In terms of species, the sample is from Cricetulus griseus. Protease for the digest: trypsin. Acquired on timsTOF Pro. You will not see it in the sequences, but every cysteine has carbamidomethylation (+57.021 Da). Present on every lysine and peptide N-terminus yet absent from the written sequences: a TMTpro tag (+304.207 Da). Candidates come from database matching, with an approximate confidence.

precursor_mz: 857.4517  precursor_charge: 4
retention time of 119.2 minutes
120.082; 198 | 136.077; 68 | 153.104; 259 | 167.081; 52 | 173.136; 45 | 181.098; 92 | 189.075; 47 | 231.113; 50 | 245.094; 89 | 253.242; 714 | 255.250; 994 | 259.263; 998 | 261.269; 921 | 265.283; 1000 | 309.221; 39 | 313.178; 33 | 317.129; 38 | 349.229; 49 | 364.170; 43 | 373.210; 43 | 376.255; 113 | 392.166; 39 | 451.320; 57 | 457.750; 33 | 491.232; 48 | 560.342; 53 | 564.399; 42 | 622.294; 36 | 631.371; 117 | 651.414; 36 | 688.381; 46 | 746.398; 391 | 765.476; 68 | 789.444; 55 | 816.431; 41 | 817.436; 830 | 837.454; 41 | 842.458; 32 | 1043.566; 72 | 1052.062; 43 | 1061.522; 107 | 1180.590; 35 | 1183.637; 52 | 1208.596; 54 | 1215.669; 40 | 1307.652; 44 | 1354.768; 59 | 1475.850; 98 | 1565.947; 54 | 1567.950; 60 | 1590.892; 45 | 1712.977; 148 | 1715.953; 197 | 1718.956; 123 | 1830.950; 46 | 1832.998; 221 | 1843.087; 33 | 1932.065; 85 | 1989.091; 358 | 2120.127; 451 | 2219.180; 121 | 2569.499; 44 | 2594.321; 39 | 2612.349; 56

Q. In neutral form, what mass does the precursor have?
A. 3425.778 Da, where the mass equals 4 times (m/z − 1.00728).

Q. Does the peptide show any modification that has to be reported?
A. Yes. Reportable: oxidation on M8.

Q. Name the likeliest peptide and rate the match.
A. APSADAPM(+15.99)FVMGVNQDKYDNSLK - high

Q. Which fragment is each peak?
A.
120.082	F immonium
136.077	Y immonium
376.255	b1
392.166	int. PM(+15.99)F
451.320	y1
491.232	int. PM(+15.99)FV
560.342	b3
564.399	y2
631.371	b4
746.398	b5
765.476	y4
789.444	a6
817.436	b6
1043.566	y6
1052.062	y13-17(2+)
1061.522	b8
1180.590	a9
1183.637	y15(2+)
1208.596	b9
1307.652	b10
1475.850	y7
1590.892	y8
1718.956	y9
1832.998	y10
1932.065	y11
1989.091	y12
2120.127	y13
2219.180	y14

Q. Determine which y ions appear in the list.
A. y1, y2, y4, y6, y7, y8, y9, y10, y11, y12, y13, y14 and y15.